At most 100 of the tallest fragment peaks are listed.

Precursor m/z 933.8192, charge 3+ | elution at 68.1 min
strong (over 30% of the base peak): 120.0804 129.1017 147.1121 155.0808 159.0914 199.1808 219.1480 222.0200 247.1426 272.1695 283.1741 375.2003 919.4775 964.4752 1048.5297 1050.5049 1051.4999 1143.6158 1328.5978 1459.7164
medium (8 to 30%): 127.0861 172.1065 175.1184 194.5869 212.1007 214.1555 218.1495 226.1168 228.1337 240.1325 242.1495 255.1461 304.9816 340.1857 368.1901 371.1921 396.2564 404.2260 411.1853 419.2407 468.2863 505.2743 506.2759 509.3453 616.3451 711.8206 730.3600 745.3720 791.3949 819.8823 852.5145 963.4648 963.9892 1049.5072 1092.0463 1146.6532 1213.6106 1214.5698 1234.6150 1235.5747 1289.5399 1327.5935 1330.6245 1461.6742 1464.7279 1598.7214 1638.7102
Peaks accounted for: [(375.20, "b3"), (219.15, "a2"), (1459.72, "y11"), (120.08, "imm F"), (247.14, "b2"), (272.17, "y2"), (159.09, "imm W"), (1048.53, "y8"), (919.48, "y7"), (730.36, "y11 2+"), (1234.62, "y9"), (175.12, "y1"), (963.99, "y15 2+"), (255.15, "y2-NH3"), (371.19, "int(QLE)"), (340.19, "int(PLE)"), (419.24, "y3")]
Candidate: FVQLEGAKPLEKPQWESHYLFPR (0.90)
Mods: none; Calculated mass: 2798.4544 Da; Precursor error: -6.7 ppm; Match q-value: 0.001; Source protein: Nucleolar complex protein 4 homolog (Noc4l, Q8BHY2)
Likely also present: LLGPGVNYSGC[Carbamidomethyl]QITWAK (2+, m/z 932.47): y1 147.11, y2 218.15, y3 404.23, y4 505.27, y8 963.46, y9 1050.50

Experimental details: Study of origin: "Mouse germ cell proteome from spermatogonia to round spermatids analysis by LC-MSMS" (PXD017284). In terms of species, the sample is from Mus musculus. Recorded for this sample: material: male germ cells; fraction: fraction 5. Enzyme used for proteolysis: trypsin. Spectra were acquired by HCD fragmentation; the instrument was Q Exactive HF.